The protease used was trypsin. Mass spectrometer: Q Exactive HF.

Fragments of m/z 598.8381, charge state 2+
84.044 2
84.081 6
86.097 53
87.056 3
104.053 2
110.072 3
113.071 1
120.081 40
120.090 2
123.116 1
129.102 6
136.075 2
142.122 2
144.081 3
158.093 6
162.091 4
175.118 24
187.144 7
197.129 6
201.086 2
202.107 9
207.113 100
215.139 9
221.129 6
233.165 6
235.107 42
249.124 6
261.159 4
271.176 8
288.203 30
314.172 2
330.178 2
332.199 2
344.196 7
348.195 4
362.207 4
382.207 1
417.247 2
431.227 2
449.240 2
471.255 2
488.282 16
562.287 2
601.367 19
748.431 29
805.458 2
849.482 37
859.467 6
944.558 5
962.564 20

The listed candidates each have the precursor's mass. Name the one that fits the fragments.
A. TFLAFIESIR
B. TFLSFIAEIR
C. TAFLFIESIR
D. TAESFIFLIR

TFLSFIAEIR, choice B.

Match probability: 0.99
Matched peaks: 207.11 internal-SF-CO, 86.10 imm L/I, 235.11 internal-SF, 120.08 imm F, 288.20 y_2, 748.43 y_6, 175.12 y_1, 601.37 y_5, 488.28 y_4, 271.18 y_2-NH3, 344.20 b_3-H2O, 249.12 b_2, 233.17 internal-FL-CO, 221.13 a_2, 158.09 y_1-NH3, 362.21 b_3, 261.16 internal-FL, 314.17 internal-IAE, 431.23 b_4-H2O, 417.25 y_3, 449.24 b_4, 201.09 internal-AE, 332.20 internal-FIA, 471.26 y_4-NH3, 84.04 imm E-H2O